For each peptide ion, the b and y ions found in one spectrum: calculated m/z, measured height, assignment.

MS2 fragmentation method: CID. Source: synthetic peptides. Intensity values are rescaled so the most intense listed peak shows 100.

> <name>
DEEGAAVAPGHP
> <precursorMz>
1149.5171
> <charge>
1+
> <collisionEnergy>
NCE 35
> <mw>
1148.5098
#mass/charge,Intensity,ion
407.20,22,y(4)
478.24,9,y(5)
573.22,2,b(6)
648.35,2,y(7)
672.28,5,b(7)
743.32,13,b(8)
776.40,3,y(9)
897.39,3,b(10)
905.45,5,y(10)
1034.45,100,b(11)

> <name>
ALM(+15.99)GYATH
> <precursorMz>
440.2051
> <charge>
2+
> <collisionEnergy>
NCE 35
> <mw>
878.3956
#mass/charge,Intensity,ion
156.08,3,y(1)
185.13,20,b(2)
257.12,3,y(2)
328.16,13,y(3)
332.16,13,b(3)
348.14,100,y(6) 2+
389.19,5,b(4)
404.69,19,y(7) 2+
491.22,8,y(4)
548.25,70,y(5)
552.25,8,b(5)
623.29,3,b(6)
695.28,84,y(6)
724.33,2,b(7)

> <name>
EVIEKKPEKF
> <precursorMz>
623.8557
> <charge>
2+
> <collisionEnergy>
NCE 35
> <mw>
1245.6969
#mass/charge,Intensity,ion
229.12,8,b(2)
294.18,8,y(2)
342.20,4,b(3)
388.74,4,y(6) 2+
453.26,5,y(7) 2+
471.24,8,b(4)
509.80,46,y(8) 2+
520.28,27,y(4)
541.32,100,b(9) 2+
559.33,15,y(9) 2+
599.34,6,b(5)
648.37,21,y(5)
727.43,11,b(6)
776.47,25,y(6)
905.51,24,y(7)
953.53,9,b(8)
1018.59,16,y(8)

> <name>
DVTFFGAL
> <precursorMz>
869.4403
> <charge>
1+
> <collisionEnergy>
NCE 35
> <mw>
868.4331
#mass/charge,Intensity,ion
407.23,8,y(4)
463.22,4,b(4)
554.30,9,y(5)
610.29,23,b(5)
655.34,10,y(6)
667.31,12,b(6)
738.35,100,b(7)

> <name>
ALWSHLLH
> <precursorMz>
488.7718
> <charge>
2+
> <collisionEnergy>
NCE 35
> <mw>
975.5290
#mass/charge,Intensity,ion
156.08,17,y(1)
185.13,10,b(2)
260.16,6,y(4) 2+
269.16,7,y(2)
354.70,2,b(6) 2+
371.21,6,b(3)
382.24,8,y(3)
396.71,100,y(6) 2+
411.24,2,b(7) 2+
453.25,17,y(7) 2+
458.24,9,b(4)
519.30,18,y(4)
595.30,3,b(5)
606.34,48,y(5)
708.38,9,b(6)
792.42,54,y(6)
821.47,33,b(7)